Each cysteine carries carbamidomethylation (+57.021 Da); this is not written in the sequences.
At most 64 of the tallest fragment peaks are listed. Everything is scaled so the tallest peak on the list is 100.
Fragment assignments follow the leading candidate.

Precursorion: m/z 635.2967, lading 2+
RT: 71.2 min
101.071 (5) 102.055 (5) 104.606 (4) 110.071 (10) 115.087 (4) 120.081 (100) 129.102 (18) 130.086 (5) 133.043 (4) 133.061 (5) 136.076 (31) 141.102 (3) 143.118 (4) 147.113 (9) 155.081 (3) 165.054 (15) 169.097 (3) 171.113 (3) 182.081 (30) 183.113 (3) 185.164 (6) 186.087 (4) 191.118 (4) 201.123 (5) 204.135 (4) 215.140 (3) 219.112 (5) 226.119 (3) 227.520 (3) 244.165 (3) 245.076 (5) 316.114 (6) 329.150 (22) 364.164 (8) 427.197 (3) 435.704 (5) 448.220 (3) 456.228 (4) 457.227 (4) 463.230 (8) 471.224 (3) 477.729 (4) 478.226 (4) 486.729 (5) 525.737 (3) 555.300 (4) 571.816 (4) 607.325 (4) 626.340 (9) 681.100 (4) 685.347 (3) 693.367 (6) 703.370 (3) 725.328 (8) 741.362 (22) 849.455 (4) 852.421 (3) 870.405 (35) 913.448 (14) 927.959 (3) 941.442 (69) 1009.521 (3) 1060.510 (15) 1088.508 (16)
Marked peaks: 102.055 [imm E], 120.081 [imm F], 136.076 [imm Y], 143.118 [int VA-CO], 171.113 [int VA], 182.081 [y1], 186.087 [b2], 191.118 [int AF-CO], 219.112 [int AF], 245.076 [int DE], 316.114 [int ADE], 329.150 [y2], 427.197 [b8-NH3++], 435.704 [b8++], 456.228 [b4], 471.224 [b9++], 555.300 [b5], 626.340 [b6], 741.362 [b7], 870.405 [b8], 913.448 [a9], 941.442 [b9], 1060.510 [a10], 1088.508 [b10]
ID: ANNRVADEAFY
Chance of being right: 0.99
Monoisotopic mass: 1268.5786 Da
Mass error: +0.2 ppm
Matched intensity: 67%
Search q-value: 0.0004
Source protein: Clathrin light chain A (CLTA, P09496)
Location: 159-169
Specificity: one end was not made by the enzyme
Residues the ladder does not order: A1-N2, N3-R4

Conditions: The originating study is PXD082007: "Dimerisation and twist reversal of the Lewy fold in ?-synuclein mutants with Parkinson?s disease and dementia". Organism(s): Homo sapiens. The sample: material: brain; extract: sarkosyl-insoluble fraction; method: label-free LC-MS/MS, Q Exactive Plus. Digest: trypsin. Ions fragmented via HCD.